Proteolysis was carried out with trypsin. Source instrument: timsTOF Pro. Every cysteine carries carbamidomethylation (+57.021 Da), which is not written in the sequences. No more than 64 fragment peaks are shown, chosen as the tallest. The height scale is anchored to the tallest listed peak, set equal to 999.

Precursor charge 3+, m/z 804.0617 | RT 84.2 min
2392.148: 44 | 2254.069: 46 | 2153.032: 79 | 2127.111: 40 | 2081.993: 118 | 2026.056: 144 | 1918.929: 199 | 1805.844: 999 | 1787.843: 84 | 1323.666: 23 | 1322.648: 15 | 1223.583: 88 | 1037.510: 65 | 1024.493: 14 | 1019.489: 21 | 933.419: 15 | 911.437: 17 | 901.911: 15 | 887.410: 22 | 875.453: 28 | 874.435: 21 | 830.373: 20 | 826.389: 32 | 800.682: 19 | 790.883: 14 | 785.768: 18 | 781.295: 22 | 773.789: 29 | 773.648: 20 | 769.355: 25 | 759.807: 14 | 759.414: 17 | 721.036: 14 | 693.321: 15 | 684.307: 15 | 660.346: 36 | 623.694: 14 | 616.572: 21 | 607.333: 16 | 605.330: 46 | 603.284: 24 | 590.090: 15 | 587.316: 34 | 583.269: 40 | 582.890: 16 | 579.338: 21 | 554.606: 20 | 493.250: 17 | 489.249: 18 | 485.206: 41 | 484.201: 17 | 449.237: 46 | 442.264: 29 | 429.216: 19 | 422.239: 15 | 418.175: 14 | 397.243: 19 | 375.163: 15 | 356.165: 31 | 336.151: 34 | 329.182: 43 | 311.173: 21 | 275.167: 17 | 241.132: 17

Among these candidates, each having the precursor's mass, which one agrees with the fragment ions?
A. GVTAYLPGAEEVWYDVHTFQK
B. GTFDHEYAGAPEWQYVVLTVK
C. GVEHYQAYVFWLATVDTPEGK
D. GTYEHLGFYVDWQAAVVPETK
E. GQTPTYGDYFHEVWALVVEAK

A, i.e. GVTAYLPGAEEVWYDVHTFQK. Ion matches (b and y): 15 for A, 0 for B, 1 for C, 0 for D and 1 for E.

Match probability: 0.99
Fragment ions:
ion	m/z
y2+	275.17
b4-H2O+	311.17
b4+	329.18
y3+	422.24
int. TAYL	449.24
int. PGAEE	484.20
int. PGAEEV	583.27
b6-H2O+	587.32
y9-H2O++	603.28
b6+	605.33
y5+	660.35
y13++	826.39
y7+	874.44
y8-H2O+	1019.49
y8+	1037.51
y9+	1223.58
y10+	1322.65
y15-H2O+	1787.84
y15+	1805.84
y16+	1918.93
y17+	2081.99
y18+	2153.03
y19+	2254.07